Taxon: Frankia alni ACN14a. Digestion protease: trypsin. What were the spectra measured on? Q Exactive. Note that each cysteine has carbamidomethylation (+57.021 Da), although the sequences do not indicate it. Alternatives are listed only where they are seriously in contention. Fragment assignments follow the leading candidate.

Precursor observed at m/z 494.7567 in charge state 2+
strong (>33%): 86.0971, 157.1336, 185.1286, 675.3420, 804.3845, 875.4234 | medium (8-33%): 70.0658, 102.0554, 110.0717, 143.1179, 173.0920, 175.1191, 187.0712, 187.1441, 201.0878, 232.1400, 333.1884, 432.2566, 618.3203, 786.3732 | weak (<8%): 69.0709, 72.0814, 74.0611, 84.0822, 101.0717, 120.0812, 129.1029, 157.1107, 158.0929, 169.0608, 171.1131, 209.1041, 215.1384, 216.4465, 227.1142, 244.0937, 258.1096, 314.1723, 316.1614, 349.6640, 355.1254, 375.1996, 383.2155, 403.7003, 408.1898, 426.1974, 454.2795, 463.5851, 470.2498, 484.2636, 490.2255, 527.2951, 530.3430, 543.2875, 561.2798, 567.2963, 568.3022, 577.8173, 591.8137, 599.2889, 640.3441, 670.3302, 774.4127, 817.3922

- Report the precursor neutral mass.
  The value is 987.499 Da, the product of (m/z − 1.00728) and 2.

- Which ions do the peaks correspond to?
  72.0814: V immonium | 74.0611: T immonium | 86.0971: L/I immonium | 102.0554: E immonium | 157.1336: a2 | 158.0929: y1-NH3 | 169.0608: int EG-H2O | 173.0920: int AE-CO | 175.1191: y1 | 185.1286: b2 | 187.0712: int EG | 201.0878: int AE | 232.1400: y2 | 244.0937: int EGG | 258.1096: int AEG | 314.1723: b3 | 316.1614: y3-NH3 | 333.1884: y3 | 432.2566: y4 | 543.2875: y5-H2O | 618.3203: y6 | 675.3420: y7 | 786.3732: y8-H2O | 804.3845: y8 | 875.4234: y9

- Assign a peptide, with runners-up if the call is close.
  IAEGGEVTGR, probability 0.99
Likely also present: AVFADTHAR (2+, m/z 494.25): 171.1131: b2 | 383.2155: y3 | 484.2636: y4 | 599.2889: y5 | 670.3302: y6 | 817.3922: y7